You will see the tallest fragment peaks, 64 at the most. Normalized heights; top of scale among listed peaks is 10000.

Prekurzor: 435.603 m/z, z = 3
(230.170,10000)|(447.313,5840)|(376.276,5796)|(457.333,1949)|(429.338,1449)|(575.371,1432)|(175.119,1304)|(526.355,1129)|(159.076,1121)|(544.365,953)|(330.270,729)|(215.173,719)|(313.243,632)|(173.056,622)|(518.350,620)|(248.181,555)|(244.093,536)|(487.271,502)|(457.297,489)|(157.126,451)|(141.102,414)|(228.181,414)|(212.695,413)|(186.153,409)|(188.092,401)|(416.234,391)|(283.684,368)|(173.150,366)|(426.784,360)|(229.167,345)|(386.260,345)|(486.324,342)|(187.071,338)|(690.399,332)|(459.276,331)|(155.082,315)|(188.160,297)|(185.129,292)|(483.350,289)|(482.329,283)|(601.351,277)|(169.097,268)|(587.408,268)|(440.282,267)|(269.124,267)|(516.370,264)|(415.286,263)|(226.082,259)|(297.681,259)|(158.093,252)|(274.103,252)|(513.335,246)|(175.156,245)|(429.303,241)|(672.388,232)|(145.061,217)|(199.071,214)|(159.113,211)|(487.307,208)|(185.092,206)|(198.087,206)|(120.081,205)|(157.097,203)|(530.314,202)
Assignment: K[TMT6plex]VSADGAAK[TMT6plex]
P(correct): 0.90
Other candidates: [TMT6plex]-KVSADGAAK[TMT6plex] [0.05]
Monoisotopic mass: 1303.7865 Da
Intensity explained: 69%
Cleavages seen: 7 of 8
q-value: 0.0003
Species: Mus musculus
Observed mass: 1303.787 Da
What each peak is, assuming the first:
  376.276 y1
  447.313 y2
  518.350 y3
  575.371 y4
  690.399 y5
  457.333 b2
  544.365 b3
  429.303 y2-H2O
  672.388 y5-H2O
  526.355 b3-H2O
  330.270 a1
  429.338 a2
  516.370 a3
  145.061 internal DG-CO
  159.076 internal SA
  173.056 internal DG
  187.071 internal AD
  244.093 internal ADG
  274.103 internal SAD
  230.170 tag ion

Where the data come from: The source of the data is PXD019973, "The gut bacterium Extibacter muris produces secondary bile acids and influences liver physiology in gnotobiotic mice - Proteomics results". The sample under study is from Mus musculus. Recorded for this sample: material: liver. For digestion, trypsin was used. Analysis was carried out on Q Exactive HF.